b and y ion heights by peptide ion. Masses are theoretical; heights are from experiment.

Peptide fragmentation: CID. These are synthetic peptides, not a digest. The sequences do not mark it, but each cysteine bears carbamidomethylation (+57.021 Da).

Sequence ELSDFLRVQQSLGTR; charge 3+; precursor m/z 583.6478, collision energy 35
175.119 ... 1% y1
243.134 ... 4% b2
267.156 ... 2% y5++
276.167 ... 5% y2
330.166 ... 2% b3
331.185 ... 4% y6++
333.188 ... 81% y3
395.214 ... 8% y7++
431.227 ... 1% b7++
444.749 ... 27% y8++
445.193 ... 27% b4
446.272 ... 18% y4
480.761 ... 4% b8++
522.799 ... 100% y9++
533.304 ... 37% y5
544.790 ... 7% b9++
579.341 ... 44% y10++
592.261 ... 2% b5
608.820 ... 4% b10++
652.875 ... 42% y11++
661.363 ... 41% y6
705.345 ... 2% b6
708.878 ... 6% b12++
710.389 ... 21% y12++
737.388 ... 4% b13++
753.905 ... 72% y13++
789.421 ... 13% y7
810.447 ... 1% y14++
861.446 ... 1% b7
888.490 ... 7% y8
960.515 ... 1% b8
1044.591 ... 1% y9
1088.573 ... 1% b9

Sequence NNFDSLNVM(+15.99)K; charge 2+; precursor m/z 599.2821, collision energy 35
229.093 ... 26% b2
294.148 ... 17% y2
354.191 ... 1% y6++
376.162 ... 42% b3
393.217 ... 14% y3
485.239 ... 13% y8++
491.188 ... 19% b4
507.260 ... 42% y4
542.261 ... 16% y9++
578.221 ... 11% b5
620.344 ... 16% y5
691.305 ... 10% b6
707.376 ... 39% y6
805.348 ... 8% b7
822.403 ... 100% y7
904.416 ... 13% b8
969.471 ... 83% y8
1051.451 ... 11% b9
1083.514 ... 1% y9

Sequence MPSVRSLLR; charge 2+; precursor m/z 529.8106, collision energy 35
175.119 ... 46% y1
229.101 ... 7% b2
286.155 ... 3% b5++
288.203 ... 11% y2
316.133 ... 6% b3
322.714 ... 4% y5++
372.248 ... 17% y6++
386.213 ... 5% b7++
401.287 ... 27% y3
415.764 ... 31% y7++
464.290 ... 59% y8++
488.319 ... 41% y4
571.302 ... 14% b5
644.420 ... 9% y5
658.334 ... 6% b6
743.489 ... 8% y6
771.418 ... 21% b7
830.521 ... 6% y7
884.502 ... 100% b8
927.573 ... 5% y8

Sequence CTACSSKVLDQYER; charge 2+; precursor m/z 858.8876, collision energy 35
262.086 ... 1% b2
304.162 ... 2% y2
333.123 ... 8% b3
398.160 ... 1% b7++
467.225 ... 8% y3
493.153 ... 5% b4
569.299 ... 1% y9++
580.185 ... 2% b5
595.283 ... 100% y4
612.815 ... 2% y10++
667.217 ... 3% b6
692.830 ... 18% y11++
707.310 ... 1% b12++
710.310 ... 36% y5
728.348 ... 24% y12++
771.832 ... 2% b13++
778.872 ... 9% y13++
795.312 ... 16% b7
823.394 ... 60% y6
894.381 ... 21% b8
922.463 ... 57% y7
1007.465 ... 13% b9
1050.558 ... 23% y8
1122.492 ... 82% b10
1137.590 ... 25% y9
1224.622 ... 34% y10
1250.550 ... 4% b11
1384.653 ... 13% y11
1413.614 ... 2% b12
1455.690 ... 8% y12
1542.656 ... 5% b13
1556.737 ... 1% y13

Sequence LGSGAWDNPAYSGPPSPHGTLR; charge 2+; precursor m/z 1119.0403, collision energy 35
315.166 ... 1% b4
386.203 ... 1% b5
389.251 ... 4% y3
446.272 ... 13% y4
553.291 ... 3% y11++
572.283 ... 5% b6
583.331 ... 5% y5
634.823 ... 2% y12++
670.341 ... 7% y13++
680.384 ... 42% y6
687.310 ... 28% b7
718.868 ... 4% y14++
767.416 ... 8% y7
775.889 ... 11% y15++
801.353 ... 8% b8
833.403 ... 4% y16++
864.469 ... 16% y8
898.405 ... 4% b9
926.442 ... 17% y17++
961.521 ... 100% y9
969.442 ... 14% b10
975.442 ... 1% b20++
990.472 ... 14% y19++
1018.543 ... 96% y10
1033.988 ... 30% y20++
1062.498 ... 9% y21++
1105.575 ... 92% y11
1132.506 ... 10% b11
1219.538 ... 15% b12
1268.638 ... 34% y12
1276.559 ... 20% b13
1339.675 ... 12% y13
1373.612 ... 3% b14
1436.728 ... 89% y14
1470.665 ... 1% b15
1550.771 ... 63% y15
1557.697 ... 12% b16
1654.750 ... 3% b17
1665.798 ... 9% y16
1791.808 ... 9% b18
1848.830 ... 2% b19
1851.877 ... 3% y17
1949.878 ... 4% b20
1979.936 ... 1% y19